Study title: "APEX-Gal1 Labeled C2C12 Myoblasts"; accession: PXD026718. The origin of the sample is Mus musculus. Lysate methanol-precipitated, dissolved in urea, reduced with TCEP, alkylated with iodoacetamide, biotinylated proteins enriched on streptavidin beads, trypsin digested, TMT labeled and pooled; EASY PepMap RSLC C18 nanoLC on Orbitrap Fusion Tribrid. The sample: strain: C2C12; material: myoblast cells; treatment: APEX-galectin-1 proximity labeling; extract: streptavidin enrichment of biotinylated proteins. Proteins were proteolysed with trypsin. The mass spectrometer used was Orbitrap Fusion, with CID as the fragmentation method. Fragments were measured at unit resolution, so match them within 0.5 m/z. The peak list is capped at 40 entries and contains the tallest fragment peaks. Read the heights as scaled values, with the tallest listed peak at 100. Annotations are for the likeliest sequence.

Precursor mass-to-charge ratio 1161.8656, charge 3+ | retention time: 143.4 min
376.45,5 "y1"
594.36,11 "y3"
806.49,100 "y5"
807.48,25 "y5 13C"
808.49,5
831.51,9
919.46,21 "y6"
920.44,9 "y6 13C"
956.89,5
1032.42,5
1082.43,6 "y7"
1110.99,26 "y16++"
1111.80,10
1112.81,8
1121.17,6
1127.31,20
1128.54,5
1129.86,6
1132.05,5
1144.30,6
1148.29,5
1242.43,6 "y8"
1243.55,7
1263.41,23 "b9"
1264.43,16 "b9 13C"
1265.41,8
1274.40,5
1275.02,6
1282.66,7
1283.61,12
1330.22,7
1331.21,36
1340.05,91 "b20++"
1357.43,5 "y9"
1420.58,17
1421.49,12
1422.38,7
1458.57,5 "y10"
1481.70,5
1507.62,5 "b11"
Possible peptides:
  TDDK(+229.16)IC(+57.02)DADPFQM(+15.99)ENTDC(+57.02)YLPDAFK(+229.16), probability 0.95
Error: +0.8 ppm
Share of listed intensity explained: 61%
Cleavages seen: 10 of 24
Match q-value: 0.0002
Protein: Adhesion G protein-coupled receptor L2 (Adgrl2, Q8JZZ7)
Organism: Mus musculus
Measured neutral mass: 3482.575 Da
Order not fixed by the main ion series: T1-D9, P10-F11, Q12-N15, P21-D22, A23-F24